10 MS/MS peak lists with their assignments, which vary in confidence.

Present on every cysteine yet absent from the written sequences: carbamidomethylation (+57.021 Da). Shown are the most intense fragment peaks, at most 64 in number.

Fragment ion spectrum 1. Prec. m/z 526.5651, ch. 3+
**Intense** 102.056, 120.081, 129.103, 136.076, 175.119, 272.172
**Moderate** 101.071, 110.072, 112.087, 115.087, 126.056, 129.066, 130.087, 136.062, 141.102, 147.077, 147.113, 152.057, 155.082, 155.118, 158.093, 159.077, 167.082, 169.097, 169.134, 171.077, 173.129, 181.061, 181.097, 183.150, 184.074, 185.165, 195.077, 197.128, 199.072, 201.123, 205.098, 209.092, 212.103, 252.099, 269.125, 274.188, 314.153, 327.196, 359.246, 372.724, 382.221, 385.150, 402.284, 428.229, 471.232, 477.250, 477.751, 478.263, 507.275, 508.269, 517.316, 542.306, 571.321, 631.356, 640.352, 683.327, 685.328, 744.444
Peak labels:
- 175.12: y1 +R
- 402.28: y3 +VK
- 517.32: y4 +D
- 631.36: y5 +N
- 744.44: y6 +L
- 372.72: y6 2+
- 158.09: y1-NH3
- 507.28: y9-H3PO4 2+
- 199.07: b2-H2O
- 102.06: a1
- 112.09: imm. R-NH3
- 136.08: imm. Y
ID: ESSYES[Phospho]ALNDVKR
Posterior probability: 0.85
Runners-up: ES[Phospho]SYESALNDVKR [0.05]; ESS[Phospho]YESALNDVKR [0.05]
The peaks do not settle the modification site.
Error: -2.3 ppm

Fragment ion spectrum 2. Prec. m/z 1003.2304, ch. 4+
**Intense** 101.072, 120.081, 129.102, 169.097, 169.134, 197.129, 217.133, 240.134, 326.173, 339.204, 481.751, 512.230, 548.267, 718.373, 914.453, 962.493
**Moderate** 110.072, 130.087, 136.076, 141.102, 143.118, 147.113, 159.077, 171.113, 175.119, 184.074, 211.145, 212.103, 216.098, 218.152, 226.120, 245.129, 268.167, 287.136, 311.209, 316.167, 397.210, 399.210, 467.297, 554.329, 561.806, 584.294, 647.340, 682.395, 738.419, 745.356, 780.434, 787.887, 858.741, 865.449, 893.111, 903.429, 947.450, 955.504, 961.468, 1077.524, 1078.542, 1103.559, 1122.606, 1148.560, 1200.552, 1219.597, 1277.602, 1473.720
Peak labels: nothing assigned
ID: no peptide assigned

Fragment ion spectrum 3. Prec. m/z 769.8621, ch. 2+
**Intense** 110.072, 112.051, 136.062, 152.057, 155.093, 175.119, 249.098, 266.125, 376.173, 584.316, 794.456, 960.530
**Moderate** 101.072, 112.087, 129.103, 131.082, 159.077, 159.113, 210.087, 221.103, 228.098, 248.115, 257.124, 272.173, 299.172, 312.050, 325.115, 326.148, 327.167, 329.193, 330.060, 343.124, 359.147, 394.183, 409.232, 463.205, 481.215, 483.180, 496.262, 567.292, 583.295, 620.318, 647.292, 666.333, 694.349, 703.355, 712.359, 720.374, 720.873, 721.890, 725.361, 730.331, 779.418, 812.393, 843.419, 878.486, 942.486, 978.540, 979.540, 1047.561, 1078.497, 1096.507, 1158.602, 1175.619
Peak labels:
- 175.12: y1 +R
- 272.17: y2 +P
- 329.19: y3 +G
- 584.32: y6 +PSA
- 794.46: y8 +PL
- 266.13: b2 +HQ
- 394.18: b3 +Q
- 481.22: b4 +S
- 567.29: y6-NH3
- 960.53: y10-H3PO4
- 1047.56: y11-H3PO4
- 1175.62: y12-H3PO4
- 248.12: b2-H2O
- 249.10: b2-NH3
- 376.17: b3-H2O
- 463.21: b4-H2O
- 647.29: b6-H3PO4
- 720.87: p-H3PO4 2+
- 131.08: internal SA-CO
- 159.08: internal SA
- 257.12: internal QQ
- 101.07: imm. Q
- 110.07: imm. H
- 112.09: imm. R-NH3
ID: HQQSPS[Phospho]PLPSAGPR
Posterior probability: 0.95
Runners-up: HQQS[Phospho]PSPLPSAGPR [0.05]
The peaks do not settle the modification site.
Error: +3.8 ppm

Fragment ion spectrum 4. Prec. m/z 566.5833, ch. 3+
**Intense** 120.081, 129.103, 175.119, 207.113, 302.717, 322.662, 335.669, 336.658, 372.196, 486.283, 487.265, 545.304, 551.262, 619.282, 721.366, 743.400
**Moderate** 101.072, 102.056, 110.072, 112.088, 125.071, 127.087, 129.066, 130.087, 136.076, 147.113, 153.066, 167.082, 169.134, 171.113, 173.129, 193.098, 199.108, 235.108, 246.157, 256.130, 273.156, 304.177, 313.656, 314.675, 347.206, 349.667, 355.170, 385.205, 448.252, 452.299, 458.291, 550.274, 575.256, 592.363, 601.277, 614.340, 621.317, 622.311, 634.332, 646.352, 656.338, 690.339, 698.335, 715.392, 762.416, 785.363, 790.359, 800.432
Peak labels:
- 175.12: y1 +R
- 246.16: y2 +A
- 347.21: y3 +T
- 551.26: y5 +GM[Oxidation]
- 698.34: y6 +F
- 349.67: y6 2+
- 785.36: y7 +S
- 550.27: b4
- 487.27: y5-CH4SO
- 634.33: y6-CH4SO
- 721.37: y7-CH4SO
- 619.28: b5-H3PO4
- 102.06: imm. E
- 112.09: imm. R-NH3
- 120.08: imm. F
- 136.08: imm. Y
ID: YRETS[Phospho]PVSFGM[Oxidation]TAR
Posterior probability: 0.95
Error: +0.0 ppm

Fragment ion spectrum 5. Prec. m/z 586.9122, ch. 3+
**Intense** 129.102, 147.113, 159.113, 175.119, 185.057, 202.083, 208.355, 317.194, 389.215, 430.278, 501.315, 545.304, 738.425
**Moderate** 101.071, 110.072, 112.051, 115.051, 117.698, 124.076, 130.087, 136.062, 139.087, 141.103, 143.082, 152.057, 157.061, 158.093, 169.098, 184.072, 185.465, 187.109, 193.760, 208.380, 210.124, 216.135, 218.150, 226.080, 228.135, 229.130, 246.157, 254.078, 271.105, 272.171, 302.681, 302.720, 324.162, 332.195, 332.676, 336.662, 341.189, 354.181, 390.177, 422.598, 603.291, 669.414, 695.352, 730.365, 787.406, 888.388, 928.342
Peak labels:
- 175.12: y1 +R
- 246.16: y2 +A
- 317.19: y3 +A
- 430.28: y4 +I
- 501.32: y5 +A
- 216.14: b2 +SK
- 158.09: y1-NH3
- 229.13: y2-NH3
- 143.08: b3-H2O 2+
- 101.07: imm. Q
ID: SKSQQS[Phospho]VS[Phospho]S[Phospho]VAIAAR
Posterior probability: 0.40
Runners-up: SKS[Phospho]QQSVS[Phospho]S[Phospho]VAIAAR [0.20]; SKS[Phospho]QQS[Phospho]VSS[Phospho]VAIAAR [0.20]; SKS[Phospho]QQS[Phospho]VS[Phospho]SVAIAAR [0.10]
The peaks do not settle the modification site.

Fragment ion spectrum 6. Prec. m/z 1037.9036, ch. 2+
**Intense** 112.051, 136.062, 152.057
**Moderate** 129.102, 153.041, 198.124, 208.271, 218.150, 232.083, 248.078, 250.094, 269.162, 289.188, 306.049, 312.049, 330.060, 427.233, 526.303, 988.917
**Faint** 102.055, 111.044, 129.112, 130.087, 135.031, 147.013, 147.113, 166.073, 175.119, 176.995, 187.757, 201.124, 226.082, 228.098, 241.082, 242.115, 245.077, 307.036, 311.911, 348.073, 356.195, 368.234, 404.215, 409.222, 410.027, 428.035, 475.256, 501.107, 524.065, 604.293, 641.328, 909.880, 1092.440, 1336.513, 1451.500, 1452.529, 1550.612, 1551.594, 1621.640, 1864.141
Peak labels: nothing assigned
ID: no confident match

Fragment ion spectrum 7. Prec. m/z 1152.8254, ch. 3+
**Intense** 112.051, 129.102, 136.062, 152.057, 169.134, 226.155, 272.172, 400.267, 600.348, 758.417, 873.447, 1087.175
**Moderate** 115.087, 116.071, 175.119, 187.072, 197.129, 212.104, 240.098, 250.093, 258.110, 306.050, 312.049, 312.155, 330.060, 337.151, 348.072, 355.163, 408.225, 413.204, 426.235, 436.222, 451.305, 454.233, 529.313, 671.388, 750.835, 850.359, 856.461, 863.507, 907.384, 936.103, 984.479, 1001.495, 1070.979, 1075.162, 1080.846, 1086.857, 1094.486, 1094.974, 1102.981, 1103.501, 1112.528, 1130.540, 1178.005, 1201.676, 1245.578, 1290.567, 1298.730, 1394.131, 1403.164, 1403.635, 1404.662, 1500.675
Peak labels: nothing assigned
ID: no confident match

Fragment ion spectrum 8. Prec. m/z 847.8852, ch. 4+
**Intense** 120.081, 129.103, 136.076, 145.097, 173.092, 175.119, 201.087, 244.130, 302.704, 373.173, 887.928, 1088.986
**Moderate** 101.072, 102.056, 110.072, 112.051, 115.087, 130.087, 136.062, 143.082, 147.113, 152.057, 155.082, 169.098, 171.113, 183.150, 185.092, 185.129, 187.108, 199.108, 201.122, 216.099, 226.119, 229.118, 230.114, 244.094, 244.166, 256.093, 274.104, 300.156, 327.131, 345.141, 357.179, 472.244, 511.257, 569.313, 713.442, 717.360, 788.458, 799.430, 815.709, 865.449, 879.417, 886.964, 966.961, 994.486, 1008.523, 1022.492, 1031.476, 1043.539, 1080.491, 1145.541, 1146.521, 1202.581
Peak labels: nothing assigned
ID: unidentified

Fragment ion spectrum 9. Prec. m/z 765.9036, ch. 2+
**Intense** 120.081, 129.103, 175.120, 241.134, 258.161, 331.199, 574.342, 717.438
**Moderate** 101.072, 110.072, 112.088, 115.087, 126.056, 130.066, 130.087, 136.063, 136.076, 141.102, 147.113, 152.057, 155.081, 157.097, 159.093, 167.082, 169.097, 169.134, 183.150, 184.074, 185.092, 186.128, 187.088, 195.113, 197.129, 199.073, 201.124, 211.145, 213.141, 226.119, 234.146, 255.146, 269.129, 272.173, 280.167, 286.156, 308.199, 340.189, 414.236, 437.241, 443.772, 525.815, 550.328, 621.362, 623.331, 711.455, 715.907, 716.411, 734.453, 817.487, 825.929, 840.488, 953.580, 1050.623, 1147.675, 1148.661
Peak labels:
- 147.11: y1 +K
- 234.15: y2 +S
- 331.20: y3 +P
- 623.33: y11 2+
- 286.16: b2 +WV
- 129.10: y1-H2O
- 130.09: y1-NH3
- 414.24: y4-H3PO4
- 840.49: y8-H3PO4
- 1050.62: y10-H3PO4
- 525.82: y10-H3PO4 2+
- 1147.68: y11-H3PO4
- 574.34: y11-H3PO4 2+
- 258.16: a2
- 308.20: internal PPL
- 340.19: internal PLE
- 437.24: internal PPLE
- 550.33: internal PPLEL
- 621.36: internal PPLELA
- 159.09: imm. W
- 1148.66: y11-H3PO4 isotope
ID: WVPPLELAIT[Phospho]PSK
Posterior probability: 0.99
Error: +2.1 ppm

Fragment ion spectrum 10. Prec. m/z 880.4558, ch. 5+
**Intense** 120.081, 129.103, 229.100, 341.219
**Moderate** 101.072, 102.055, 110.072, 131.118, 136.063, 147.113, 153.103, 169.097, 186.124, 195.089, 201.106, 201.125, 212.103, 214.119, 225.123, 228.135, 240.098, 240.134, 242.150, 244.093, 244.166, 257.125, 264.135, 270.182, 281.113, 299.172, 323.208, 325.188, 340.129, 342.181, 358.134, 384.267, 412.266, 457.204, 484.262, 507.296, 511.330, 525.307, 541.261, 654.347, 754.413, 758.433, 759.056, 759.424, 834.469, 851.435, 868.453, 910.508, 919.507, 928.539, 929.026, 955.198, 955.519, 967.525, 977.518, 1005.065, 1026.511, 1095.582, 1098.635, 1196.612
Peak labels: nothing assigned
ID: not identified

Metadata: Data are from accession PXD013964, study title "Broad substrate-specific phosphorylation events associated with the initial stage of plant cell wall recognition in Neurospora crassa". Derived from Neurospora crassa. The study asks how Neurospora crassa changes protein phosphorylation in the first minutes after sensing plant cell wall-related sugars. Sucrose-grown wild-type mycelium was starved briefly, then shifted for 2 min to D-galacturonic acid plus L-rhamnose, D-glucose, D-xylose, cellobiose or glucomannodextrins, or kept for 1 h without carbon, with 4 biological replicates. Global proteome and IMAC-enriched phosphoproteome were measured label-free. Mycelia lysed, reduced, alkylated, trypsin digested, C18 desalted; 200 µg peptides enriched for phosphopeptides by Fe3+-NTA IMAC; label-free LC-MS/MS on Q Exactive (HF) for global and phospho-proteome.